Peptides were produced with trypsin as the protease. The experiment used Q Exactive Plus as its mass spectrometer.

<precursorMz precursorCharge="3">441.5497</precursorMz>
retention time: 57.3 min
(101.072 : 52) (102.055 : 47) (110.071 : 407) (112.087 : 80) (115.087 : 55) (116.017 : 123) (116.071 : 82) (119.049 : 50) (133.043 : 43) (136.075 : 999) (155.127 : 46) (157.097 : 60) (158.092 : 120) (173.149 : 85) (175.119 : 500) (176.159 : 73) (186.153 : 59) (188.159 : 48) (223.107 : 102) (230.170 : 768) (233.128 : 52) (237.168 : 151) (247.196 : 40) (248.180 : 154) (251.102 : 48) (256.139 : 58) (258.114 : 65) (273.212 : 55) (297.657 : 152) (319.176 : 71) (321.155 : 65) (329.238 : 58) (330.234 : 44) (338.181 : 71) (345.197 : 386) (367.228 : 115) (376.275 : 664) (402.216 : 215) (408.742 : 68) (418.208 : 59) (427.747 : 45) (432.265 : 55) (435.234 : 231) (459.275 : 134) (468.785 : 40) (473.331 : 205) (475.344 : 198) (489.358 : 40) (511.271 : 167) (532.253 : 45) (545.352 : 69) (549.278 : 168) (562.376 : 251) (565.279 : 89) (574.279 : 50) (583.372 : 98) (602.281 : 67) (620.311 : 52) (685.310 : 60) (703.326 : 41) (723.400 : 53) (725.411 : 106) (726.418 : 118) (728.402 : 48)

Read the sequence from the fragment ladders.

Precursor m/z 441.5497, charge 3+, neutral mass 1321.627 Da.

y series, read from the C-terminus, beginning at water plus a proton (19.018):
y1 175.119: +156.101 = R
y2 338.181: +163.062 = Y
y3 435.234: +97.053 = P
y4 549.278: +114.044 = N
y5 620.311: +71.033 = A
Whole peptide (MH+) minus the last y ion: 702.32 = a gap of unknown composition

Reading the b ions from the N-terminus, with a proton (1.007) as the start:
b1 345.197: +344.190 = D with the terminal +229.16
b3 602.281: +257.084 = a mass that would fit C(+57.02) + P, or E + Q
b4 703.326: +101.045 = T

Result: (tmt)-D[257.084]TANPYR, incomplete where a mass is shown.

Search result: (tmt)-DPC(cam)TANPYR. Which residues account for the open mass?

PC(cam) accounts for the 257.084 gap (calc. 257.083).
Total: 1321.629 Da calculated, 1321.627 Da from the precursor.

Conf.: confident
Labelled peaks:
* 112.09 = imm(R-17)
* 133.04 = imm(C(cam))
* 136.08 = imm(Y)
* 158.09 = y1-17
* 175.12 = y1
* 230.17 = whole tag
* 321.16 = y2-17
* 338.18 = y2
* 345.20 = b1
* 418.21 = y3-17
* 435.23 = y3
* 532.25 = y4-17
* 549.28 = y4
* 574.28 = a3
* 602.28 = b3
* 620.31 = y5
* 685.31 = b4-18
* 703.33 = b4